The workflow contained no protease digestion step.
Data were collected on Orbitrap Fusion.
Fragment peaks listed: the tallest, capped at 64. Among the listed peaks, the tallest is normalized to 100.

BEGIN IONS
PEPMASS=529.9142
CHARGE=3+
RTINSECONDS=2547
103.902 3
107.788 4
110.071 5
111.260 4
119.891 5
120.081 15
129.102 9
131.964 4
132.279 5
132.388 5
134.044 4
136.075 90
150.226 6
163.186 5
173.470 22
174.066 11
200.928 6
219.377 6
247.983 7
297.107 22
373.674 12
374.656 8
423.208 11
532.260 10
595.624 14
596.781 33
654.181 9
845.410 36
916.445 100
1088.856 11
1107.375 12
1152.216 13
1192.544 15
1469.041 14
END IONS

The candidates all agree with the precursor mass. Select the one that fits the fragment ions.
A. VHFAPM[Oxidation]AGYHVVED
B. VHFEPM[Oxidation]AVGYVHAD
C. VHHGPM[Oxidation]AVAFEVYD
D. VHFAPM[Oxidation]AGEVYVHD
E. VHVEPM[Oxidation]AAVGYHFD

C, that is, VHHGPM[Oxidation]AVAFEVYD.

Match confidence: 99%
Labelled peaks: 110.07 (H immonium), 120.08 (F immonium), 134.04 (y1), 136.08 (Y immonium), 297.11 (y2), 373.67 (b7^2), 423.21 (b8^2), 532.26 (b10^2), 596.78 (b11^2), 845.41 (b8), 916.45 (b9)